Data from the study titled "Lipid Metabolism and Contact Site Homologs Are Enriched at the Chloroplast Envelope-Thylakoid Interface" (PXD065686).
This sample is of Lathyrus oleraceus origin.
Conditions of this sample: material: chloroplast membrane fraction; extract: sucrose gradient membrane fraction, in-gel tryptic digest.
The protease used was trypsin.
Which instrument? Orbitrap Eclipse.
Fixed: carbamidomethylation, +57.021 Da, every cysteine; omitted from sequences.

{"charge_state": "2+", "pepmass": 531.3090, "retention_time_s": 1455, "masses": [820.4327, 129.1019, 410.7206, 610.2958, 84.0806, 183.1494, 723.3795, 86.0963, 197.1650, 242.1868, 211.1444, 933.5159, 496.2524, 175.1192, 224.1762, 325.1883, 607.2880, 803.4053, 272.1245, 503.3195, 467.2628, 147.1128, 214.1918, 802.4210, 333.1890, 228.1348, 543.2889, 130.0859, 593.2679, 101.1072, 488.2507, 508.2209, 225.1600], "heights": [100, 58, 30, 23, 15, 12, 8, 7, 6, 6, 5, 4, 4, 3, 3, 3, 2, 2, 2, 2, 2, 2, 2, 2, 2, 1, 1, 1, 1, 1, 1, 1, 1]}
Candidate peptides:
1. KIPINYASR: 0.99
Modifications: none; Calculated monoisotopic mass: 1060.6029 Da; Mass error: +0.5 ppm; Share of listed intensity explained: 76%; Bond coverage: 7 of 8; Neutral mass: 1060.603 Da; Stretches of unproven order: A7-S8
Peak identities: immonium K-NH3 at 84.0806 | immonium L/I at 86.0963 | a1 at 101.1072 | y1 at 175.1192 | int. IP-CO at 183.1494 | int. IP at 211.1444 | a2 at 214.1918 | b2-H2O at 224.1762 | b2-NH3 at 225.1600 | int. IN at 228.1348 | b2 at 242.1868 | int. PIN at 325.1883 | y3 at 333.1890 | y7 2+ at 410.7206 | y8 2+ at 467.2628 | int. PINY at 488.2507 | y4 at 496.2524 | y5-NH3 at 593.2679 | y5 at 610.2958 | y6 at 723.3795 | y7-H2O at 802.4210 | y7-NH3 at 803.4053 | y7 at 820.4327 | y8 at 933.5159